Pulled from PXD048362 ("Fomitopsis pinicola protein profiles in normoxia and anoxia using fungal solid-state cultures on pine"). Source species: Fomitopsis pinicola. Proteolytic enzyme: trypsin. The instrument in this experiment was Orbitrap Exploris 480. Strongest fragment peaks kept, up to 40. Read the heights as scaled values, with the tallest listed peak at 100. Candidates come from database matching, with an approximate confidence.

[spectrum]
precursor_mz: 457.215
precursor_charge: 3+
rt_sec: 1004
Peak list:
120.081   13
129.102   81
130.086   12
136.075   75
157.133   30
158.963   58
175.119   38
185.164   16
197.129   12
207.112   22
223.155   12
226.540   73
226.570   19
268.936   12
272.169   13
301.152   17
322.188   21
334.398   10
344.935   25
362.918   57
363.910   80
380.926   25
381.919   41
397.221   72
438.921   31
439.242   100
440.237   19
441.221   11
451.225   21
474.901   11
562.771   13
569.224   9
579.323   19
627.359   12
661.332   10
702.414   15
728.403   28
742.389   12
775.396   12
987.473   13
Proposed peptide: SGTHNMYKEFR
Chance of being right: 0.99
Formula: C59H88N18O18S | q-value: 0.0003 | Neutral mass: 1368.623 Da
What each peak is: immonium F 120.081, immonium Y 136.075, y1+ 175.119, y2+ 322.188, y3+ 451.225, y8++ 562.771, y4+ 579.323, y5+ 742.389, y7+ 987.473